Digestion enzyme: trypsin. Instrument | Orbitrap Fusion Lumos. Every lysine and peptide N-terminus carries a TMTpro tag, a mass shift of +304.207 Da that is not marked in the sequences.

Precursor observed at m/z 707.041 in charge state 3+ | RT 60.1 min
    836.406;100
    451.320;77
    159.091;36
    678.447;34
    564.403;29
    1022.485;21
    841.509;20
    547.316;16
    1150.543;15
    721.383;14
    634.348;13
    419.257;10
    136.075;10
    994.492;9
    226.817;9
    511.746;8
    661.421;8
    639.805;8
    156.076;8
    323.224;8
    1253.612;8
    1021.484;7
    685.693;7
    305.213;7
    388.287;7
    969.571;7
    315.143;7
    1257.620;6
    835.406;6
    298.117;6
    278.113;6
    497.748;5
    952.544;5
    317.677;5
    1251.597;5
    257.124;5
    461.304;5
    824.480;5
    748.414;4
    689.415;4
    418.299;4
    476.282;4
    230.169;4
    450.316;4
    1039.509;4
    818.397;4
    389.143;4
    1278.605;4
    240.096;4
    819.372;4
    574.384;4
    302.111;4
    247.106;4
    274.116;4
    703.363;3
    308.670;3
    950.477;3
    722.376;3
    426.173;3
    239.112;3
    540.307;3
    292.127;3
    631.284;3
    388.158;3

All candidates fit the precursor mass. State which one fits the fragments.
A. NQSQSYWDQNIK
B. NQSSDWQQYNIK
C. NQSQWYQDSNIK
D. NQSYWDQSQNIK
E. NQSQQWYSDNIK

Candidate B. Totals of matched b and y ions: 6 for A, 13 for B, 6 for C, 6 for D and 6 for E.

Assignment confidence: high, 99%
Assignments: 451.320 [y1 +K]; 564.403 [y2 +I]; 678.447 [y3 +N]; 841.509 [y4 +Y]; 969.571 [y5 +Q]; 419.257 [b1 +N]; 547.316 [b2 +Q]; 634.348 [b3 +S]; 721.383 [b4 +S]; 836.406 [b5 +D]; 1022.485 [b6 +W]; 1150.543 [b7 +Q]; 1278.605 [b8 +Q]; 661.421 [y3-NH3]; 824.480 [y4-NH3]; 952.544 [y5-NH3]; 703.363 [b4-H2O]; 818.397 [b5-H2O]; 819.372 [b5-NH3]; 994.492 [a6]; 257.124 [internal QQ]; 274.116 [internal DW-CO]; 278.113 [internal YN]; 292.127 [internal QY]; 302.111 [internal DW]; 315.143 [internal WQ]; 389.143 [internal SDW]; 136.075 [Imm-Y]; 159.091 [Imm-W]; 305.213 [whole tag]